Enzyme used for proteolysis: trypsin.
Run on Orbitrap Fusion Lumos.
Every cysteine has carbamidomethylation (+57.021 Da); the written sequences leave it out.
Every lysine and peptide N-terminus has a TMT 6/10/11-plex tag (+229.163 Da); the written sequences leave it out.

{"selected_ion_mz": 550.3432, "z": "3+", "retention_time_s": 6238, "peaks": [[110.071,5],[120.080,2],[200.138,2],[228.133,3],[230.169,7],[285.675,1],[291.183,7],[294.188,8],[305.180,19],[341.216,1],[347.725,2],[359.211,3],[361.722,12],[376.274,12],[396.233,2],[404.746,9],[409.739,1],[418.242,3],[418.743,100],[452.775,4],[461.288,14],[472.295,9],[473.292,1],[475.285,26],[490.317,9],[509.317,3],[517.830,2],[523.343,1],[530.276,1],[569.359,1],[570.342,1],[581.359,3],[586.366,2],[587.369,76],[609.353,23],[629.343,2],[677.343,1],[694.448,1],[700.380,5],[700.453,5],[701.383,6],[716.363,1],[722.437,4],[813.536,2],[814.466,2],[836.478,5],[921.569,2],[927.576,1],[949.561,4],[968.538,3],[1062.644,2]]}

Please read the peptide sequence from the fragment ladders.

Precursor (3+) at m/z 550.3432: neutral mass 1648.008 Da.

y series | from C-terminus | start H2O + H+ (19.018):
y1 376.274: +357.256 = K(+229.16)
y2 490.317: +114.043 = N
y3 587.369: +97.052 = P
y4 700.453: +113.084 = L/I
y5 813.536: +113.083 = L/I
y6 927.576: +114.040 = N
How far from the last y ion to MH+? 721.44 = an unassigned stretch

Here is the b series, read from the N-terminus and starting from a proton (1.007):
b1 359.211: +358.204 = E with the terminal +229.16
b2 472.295: +113.084 = L/I
b3 609.353: +137.058 = H
b4 722.437: +113.084 = L/I
b5 836.478: +114.041 = N
b6 949.561: +113.083 = L/I
b7 1062.644: +113.083 = L/I
Taking water and the last b ion from MH+ leaves 568.36 = an unassigned stretch

The match is ELHINLIPNK (calculated mass 1648.008 Da). The steps do not tell L from I, so the letters chosen there are not shown by the ladders.

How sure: 99%
Fragment assignments:
110.071,imm(H)
200.138,internal-IN-CO
228.133,internal-IN
230.169,tag ion
285.675,y3-NH3++
294.188,y3++
305.180,b3++
341.216,internal-INL
359.211,b1
361.722,b4++
376.274,y1
409.739,b5-H2O++
418.743,b5++
472.295,b2
473.292,y2-NH3
475.285,b6++
490.317,y2
569.359,y3-H2O
570.342,y3-NH3
581.359,a3
587.369,y3
609.353,b3
700.453,y4
722.437,b4
813.536,y5
836.478,b5
921.569,a6
927.576,y6
949.561,b6
1062.644,b7